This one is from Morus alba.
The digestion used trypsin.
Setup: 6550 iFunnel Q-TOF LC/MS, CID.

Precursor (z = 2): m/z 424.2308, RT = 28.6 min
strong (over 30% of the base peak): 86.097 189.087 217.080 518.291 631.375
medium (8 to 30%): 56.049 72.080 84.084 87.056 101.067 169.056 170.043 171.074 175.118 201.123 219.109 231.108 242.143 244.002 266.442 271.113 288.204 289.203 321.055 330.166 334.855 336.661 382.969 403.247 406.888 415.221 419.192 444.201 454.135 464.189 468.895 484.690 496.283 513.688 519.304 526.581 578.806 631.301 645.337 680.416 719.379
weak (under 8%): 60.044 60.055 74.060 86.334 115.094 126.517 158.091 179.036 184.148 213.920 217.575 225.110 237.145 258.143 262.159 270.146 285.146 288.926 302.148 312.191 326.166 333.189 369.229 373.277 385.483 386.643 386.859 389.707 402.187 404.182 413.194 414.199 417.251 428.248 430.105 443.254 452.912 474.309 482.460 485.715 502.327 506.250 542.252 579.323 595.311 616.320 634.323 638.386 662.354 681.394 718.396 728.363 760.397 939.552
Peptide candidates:
1. SEITELR [weak]
Peak labels: 60.044 a1 | 74.060 imm(T) | 86.097 imm(L/I) | 158.091 y1-NH3 | 175.118 y1 | 189.087 a2 | 217.080 b2 | 288.204 y2 | 330.166 b3 | 415.221 prec-H2O++ | 417.251 y3 | 518.291 y4 | 542.252 b5-H2O | 631.375 y5